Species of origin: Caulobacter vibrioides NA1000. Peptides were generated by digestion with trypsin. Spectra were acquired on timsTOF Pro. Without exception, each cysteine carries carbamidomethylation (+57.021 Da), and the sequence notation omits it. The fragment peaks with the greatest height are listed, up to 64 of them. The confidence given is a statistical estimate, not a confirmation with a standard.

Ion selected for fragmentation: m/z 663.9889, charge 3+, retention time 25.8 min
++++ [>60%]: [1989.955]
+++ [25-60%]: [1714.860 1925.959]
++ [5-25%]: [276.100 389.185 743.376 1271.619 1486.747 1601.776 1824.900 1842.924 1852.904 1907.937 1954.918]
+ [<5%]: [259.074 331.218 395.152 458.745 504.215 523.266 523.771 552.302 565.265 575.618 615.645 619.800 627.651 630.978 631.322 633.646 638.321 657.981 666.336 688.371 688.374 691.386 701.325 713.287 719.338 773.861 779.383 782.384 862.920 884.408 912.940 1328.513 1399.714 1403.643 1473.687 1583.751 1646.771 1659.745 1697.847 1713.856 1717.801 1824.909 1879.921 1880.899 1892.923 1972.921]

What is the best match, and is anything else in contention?
M[Oxidation]QIDSKPEELDEIDRR (prob. 99%)

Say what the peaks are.
b2-NH3	259.07
b2	276.10
y2	331.22
b3	389.19
y7^2+	458.75
b4	504.22
y8^2+	523.27
prec-H2O^3+	657.98
y5	688.37
b6-H2O	701.33
b6	719.34
y10	1271.62
y11	1399.71
y12	1486.75
y13-H2O	1583.75
y13	1601.78
b14	1659.75
y14-NH3	1697.85
y14	1714.86
y15-H2O	1824.91
y15	1842.92
prec	1989.96
Likely interfering peptide: AAEATAAGAEHVGADDLYEK (3+), giving y4 552.30, y13 1403.64, y16 1646.77, y17 1717.80